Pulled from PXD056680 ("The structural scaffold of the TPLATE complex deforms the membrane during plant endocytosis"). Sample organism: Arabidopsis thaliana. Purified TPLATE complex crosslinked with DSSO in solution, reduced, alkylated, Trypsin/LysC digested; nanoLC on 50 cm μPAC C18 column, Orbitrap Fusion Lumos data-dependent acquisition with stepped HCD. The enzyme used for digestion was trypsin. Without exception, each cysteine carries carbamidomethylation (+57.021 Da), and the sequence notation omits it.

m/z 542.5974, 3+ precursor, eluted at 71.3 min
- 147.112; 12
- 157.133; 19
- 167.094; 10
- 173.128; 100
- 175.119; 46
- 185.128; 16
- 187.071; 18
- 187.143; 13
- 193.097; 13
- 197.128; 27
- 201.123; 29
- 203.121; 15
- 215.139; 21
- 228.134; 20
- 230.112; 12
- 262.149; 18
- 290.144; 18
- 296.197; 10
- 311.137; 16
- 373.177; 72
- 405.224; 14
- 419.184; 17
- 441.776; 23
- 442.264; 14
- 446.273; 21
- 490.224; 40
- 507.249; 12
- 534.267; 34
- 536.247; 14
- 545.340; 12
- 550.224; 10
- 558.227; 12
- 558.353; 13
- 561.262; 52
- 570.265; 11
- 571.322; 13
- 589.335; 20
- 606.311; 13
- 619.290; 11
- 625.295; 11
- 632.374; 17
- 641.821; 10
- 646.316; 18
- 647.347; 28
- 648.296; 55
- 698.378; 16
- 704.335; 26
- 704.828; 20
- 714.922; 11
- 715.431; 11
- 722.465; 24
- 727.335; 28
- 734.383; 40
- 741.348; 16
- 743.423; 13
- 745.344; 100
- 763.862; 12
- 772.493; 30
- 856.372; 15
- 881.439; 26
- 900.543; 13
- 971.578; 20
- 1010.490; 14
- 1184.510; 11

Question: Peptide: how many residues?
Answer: Peptide length = 14 residues.

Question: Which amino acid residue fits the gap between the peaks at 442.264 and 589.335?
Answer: Gap 147.071: phenylalanine (F), residue mass 147.068.

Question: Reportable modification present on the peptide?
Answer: Yes, namely deamidation on Q12.

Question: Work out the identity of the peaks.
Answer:
y1 +R: 175.119
y2 +D: 290.144
y3 +Q[Deamidated]: 419.184
y4 +A: 490.224
y5 +A: 561.262
y6 +S: 648.296
y7 +P: 745.344
y7++: 373.177
y10 +FYE: 1184.510
b2 +LT: 215.139
b4 +VQ: 442.264
b5 +F: 589.335
b7 +YE: 881.439
y7-H2O: 727.335
y8-H2O: 856.372
b2-H2O: 197.128
b3-H2O: 296.197
b5-H2O: 571.322
b6-H2O: 734.383
a2: 187.143
int(TV-CO): 173.128
int(TV): 201.123
int(VQ): 228.134
int(SAA): 230.112
int(FY): 311.137

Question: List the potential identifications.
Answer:
* LTVQFYEPSAAQ[Deamidated]DR (confident)

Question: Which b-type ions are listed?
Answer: b2, b4, b5 and b7.

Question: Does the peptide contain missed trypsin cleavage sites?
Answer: None.